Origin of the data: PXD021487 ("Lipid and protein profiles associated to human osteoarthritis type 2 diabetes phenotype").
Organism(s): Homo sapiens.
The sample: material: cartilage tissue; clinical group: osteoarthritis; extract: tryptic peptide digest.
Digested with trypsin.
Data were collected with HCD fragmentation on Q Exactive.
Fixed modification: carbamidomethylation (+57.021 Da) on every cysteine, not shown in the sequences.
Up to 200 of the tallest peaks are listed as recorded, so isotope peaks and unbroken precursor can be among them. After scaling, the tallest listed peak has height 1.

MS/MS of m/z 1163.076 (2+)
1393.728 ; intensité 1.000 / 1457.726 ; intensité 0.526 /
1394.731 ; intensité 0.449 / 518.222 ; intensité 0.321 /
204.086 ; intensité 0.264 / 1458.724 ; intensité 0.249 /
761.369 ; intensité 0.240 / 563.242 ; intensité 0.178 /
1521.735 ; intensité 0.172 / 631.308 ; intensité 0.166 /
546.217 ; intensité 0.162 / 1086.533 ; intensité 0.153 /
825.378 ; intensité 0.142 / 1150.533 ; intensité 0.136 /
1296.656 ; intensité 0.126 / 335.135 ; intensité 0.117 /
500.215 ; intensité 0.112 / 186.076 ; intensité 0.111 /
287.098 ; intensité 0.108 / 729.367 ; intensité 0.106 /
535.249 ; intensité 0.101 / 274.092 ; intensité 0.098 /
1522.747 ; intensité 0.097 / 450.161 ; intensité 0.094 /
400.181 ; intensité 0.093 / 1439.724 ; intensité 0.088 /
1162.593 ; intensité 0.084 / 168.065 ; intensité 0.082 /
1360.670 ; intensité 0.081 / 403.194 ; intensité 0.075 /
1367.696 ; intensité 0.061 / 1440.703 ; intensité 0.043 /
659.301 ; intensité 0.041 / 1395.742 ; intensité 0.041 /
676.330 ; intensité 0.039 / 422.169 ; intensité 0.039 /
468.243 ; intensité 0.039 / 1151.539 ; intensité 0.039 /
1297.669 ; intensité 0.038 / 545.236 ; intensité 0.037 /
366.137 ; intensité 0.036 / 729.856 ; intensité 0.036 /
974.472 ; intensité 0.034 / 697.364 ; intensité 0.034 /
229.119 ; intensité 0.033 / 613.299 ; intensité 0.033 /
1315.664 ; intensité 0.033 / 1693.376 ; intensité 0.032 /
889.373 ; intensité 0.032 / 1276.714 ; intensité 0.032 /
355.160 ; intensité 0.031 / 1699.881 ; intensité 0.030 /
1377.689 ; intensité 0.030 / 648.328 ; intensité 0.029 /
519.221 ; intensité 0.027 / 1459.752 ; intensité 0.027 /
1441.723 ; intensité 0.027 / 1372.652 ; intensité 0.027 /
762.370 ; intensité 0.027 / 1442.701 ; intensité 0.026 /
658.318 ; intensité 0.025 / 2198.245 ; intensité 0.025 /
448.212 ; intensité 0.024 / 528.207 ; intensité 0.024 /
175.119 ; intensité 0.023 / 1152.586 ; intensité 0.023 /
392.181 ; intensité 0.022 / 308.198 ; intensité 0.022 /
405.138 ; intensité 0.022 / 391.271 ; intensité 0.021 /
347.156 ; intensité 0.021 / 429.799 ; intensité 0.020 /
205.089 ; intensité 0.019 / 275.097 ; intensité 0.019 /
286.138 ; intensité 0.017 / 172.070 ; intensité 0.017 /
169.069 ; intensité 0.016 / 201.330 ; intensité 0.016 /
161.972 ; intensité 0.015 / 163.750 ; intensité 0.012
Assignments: 175.119 y1, 229.119 b2, 286.138 b3, 400.181 b4, 535.249 a5, 545.236 b5-H2O, 546.217 b5-NH3, 563.242 b5, 658.318 b6-H2O, 659.301 b6-NH3, 676.330 b6, 729.367 y12-CH4SO++, 761.369 y12++, 825.378 y6-CH4SO, 889.373 y6, 1150.533 y9-CH4SO, 1151.539 y9-CH4SO 13C, 1360.670 y11-CH4SO, 1457.726 y12-CH4SO, 1458.724 y12-CH4SO 13C, 1521.735 y12, 1522.747 y12 13C
Peptide: LDGNYLKPPIPLDLM(+15.99)M(+15.99)CFR 90%
Chemical formula: C104H165N25O29S3 | Calculated mass: 2324.1367 Da | Matched intensity: 36% | Bonds covered: 8 of 18 | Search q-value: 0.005 | Source protein: Prolargin (PRELP, P51888) | Location: 357-375 | Neutral mass: 2324.137 Da | Residues the ladder does not order: L1-D2, P8-D13, L14-F18